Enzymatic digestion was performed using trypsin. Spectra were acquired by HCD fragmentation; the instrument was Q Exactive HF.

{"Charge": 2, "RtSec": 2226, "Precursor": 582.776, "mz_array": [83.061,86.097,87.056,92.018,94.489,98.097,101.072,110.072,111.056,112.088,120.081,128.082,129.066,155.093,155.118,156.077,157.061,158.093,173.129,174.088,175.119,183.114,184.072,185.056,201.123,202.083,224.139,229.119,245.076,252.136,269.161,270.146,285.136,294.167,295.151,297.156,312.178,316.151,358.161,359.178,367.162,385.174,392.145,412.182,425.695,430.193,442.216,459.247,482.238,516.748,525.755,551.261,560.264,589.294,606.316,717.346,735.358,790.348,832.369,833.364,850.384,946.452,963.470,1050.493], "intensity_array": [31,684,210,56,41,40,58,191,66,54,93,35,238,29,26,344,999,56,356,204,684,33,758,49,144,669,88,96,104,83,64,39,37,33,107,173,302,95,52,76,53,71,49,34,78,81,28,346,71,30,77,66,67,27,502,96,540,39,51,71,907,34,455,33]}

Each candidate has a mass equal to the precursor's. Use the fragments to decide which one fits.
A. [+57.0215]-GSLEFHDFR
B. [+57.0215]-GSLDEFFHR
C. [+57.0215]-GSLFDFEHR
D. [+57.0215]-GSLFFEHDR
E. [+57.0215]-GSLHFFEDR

[+57.0215]-GSLDEFFHR, labeled B.

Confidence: 0.90
Assigned peaks:
* 175.119 = y1+ +R
* 312.178 = y2+ +H
* 459.247 = y3+ +F
* 606.316 = y4+ +F
* 735.358 = y5+ +E
* 850.384 = y6+ +D
* 425.695 = y6++
* 963.470 = y7+ +L
* 482.238 = y7++
* 1050.493 = y8+ +S
* 525.755 = y8++
* 202.083 = b2+ +[+57.0215]-GS
* 430.193 = b4+ +LD
* 158.093 = y1-NH3+
* 294.167 = y2-H2O+
* 295.151 = y2-NH3+
* 442.216 = y3-NH3+
* 589.294 = y4-NH3+
* 717.346 = y5-H2O+
* 359.178 = y5-H2O++
* 832.369 = y6-H2O+
* 833.364 = y6-NH3+
* 946.452 = y7-NH3+
* 516.748 = y8-H2O++
* 184.072 = b2-H2O+
* 297.156 = b3-H2O+
* 412.182 = b4-H2O+
* 87.056 = a1+
* 174.088 = a2+
* 173.129 = internal SL-CO
* 183.114 = internal SL-H2O
* 201.123 = internal SL
* 229.119 = internal LD
* 245.076 = internal DE
* 285.136 = internal FH
* 316.151 = internal SLD
* 358.161 = internal LDE
* 392.145 = internal DEF
* 86.097 = Imm-L/I
* 110.072 = Imm-H
* 112.088 = Imm-R-NH3
* 120.081 = Imm-F